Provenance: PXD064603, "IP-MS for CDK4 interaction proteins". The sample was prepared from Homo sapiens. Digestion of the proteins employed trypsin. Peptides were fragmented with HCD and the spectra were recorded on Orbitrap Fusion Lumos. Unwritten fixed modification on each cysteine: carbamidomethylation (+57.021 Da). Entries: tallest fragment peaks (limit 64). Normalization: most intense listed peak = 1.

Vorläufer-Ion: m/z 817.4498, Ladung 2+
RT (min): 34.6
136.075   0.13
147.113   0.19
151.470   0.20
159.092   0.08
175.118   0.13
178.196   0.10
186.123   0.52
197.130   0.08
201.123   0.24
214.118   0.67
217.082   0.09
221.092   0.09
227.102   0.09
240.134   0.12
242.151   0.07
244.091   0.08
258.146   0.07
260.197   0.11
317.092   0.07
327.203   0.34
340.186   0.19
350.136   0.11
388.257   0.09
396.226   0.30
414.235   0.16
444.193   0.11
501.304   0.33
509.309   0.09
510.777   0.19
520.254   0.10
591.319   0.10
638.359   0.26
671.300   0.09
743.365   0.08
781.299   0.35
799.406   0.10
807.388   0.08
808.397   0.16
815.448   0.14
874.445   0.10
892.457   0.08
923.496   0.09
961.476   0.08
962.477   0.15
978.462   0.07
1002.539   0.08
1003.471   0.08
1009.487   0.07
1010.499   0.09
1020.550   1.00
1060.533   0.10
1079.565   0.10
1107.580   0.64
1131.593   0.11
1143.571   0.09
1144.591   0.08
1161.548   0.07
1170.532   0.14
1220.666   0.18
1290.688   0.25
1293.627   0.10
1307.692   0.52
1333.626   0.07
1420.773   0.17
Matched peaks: y1 at 147.113, y2 at 260.197, y5 at 501.304, y6 at 638.359, y9 at 923.496, y10 at 1020.550, y10 2+ at 510.777, y11 at 1107.580, y12 at 1220.666, y13 at 1307.692, y14 at 1420.773, b2 at 214.118, b3 at 327.203, b4 at 414.235, y10-H2O at 1002.539, b4-H2O at 396.226, b5-H2O at 509.309, a2 at 186.123, internal-LS at 201.123, internal-GSL-H2O at 240.134, internal-GSL at 258.146, internal-PGIDH at 520.254
Assignment: NVLSLSPGIDHPGSLK
Confidence: high, 99%
Mods: none
Chemical formula: C72H120N20O23
Theoretical neutral mass: 1632.8835 Da
Error: +0.9 ppm
Bonds covered: 10 of 15
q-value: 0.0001
Protein match: Sodium- and chloride-dependent taurine transporter (SLC6A6, P31641)
Taxon: Homo sapiens
Neutral mass: 1632.885 Da
Stretches of unproven order: N1-V2, G8-D10, P12-S14